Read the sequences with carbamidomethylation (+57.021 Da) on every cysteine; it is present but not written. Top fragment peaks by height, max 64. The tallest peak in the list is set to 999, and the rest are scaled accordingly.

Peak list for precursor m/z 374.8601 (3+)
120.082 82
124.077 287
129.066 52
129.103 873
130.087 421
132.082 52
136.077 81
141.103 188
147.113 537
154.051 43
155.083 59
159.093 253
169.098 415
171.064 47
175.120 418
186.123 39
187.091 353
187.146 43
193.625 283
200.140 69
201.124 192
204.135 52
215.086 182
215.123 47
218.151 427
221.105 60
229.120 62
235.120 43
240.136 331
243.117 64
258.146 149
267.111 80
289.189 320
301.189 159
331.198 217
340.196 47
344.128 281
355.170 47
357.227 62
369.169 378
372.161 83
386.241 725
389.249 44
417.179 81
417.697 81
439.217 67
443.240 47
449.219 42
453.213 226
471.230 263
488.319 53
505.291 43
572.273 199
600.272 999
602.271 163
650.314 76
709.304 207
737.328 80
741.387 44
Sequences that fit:
1) M[Oxidation]LE[Dehydrated]VEHPAAK (confidence 65%)
2) M[Oxidation]LEVE[Dehydrated]HPAAK (confidence 15%)
These differ only in where the modification sits.
Neutral mass: 1121.558 Da
Assigned peaks under the best match:
120.082 82 ?
124.077 287 ?
129.066 52 ?
129.103 873 y1-H2O
130.087 421 y1-NH3
132.082 52 ?
136.077 81 ?
141.103 188 internal-PA-CO
147.113 537 y1
154.051 43 ?
155.083 59 ?
159.093 253 ?
169.098 415 internal-PA
171.064 47 ?
175.120 418 ?
186.123 39 ?
187.091 353 ?
187.146 43 ?
193.625 283 y4(2+)
200.140 69 y2-H2O
201.124 192 y2-NH3
204.135 52 ?
215.086 182 ?
215.123 47 ?
218.151 427 y2
221.105 60 ?
229.120 62 internal-VE
235.120 43 internal-HP
240.136 331 internal-PAA
243.117 64 b2-H2O
258.146 149 ?
267.111 80 internal-EH
289.189 320 y3
301.189 159 ?
331.198 217 ?
340.196 47 ?
344.128 281 ?
355.170 47 ?
357.227 62 ?
369.169 378 b6(2+)
372.161 83 b3
386.241 725 y4
389.249 44 ?
417.179 81 ?
417.697 81 b7(2+)
439.217 67 ?
443.240 47 ?
449.219 42 ?
453.213 226 b8(2+)
471.230 263 b4
488.319 53 ?
505.291 43 ?
572.273 199 a5
600.272 999 b5
602.271 163 ?
650.314 76 ?
709.304 207 ?
737.328 80 b6
741.387 44 ?

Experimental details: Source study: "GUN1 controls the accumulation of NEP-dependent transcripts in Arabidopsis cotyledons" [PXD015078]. Biological source: Arabidopsis thaliana. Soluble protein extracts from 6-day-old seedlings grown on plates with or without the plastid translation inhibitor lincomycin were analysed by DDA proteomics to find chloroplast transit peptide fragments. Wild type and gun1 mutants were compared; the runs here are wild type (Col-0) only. Conditions of this sample: strain: Col-0; genotype: wild type; material: seedlings (cotyledons); treatment: lincomycin; time: 6 days after sowing; extract: soluble protein fraction. Digestion protease: trypsin. The mass spectrometer was Q Exactive.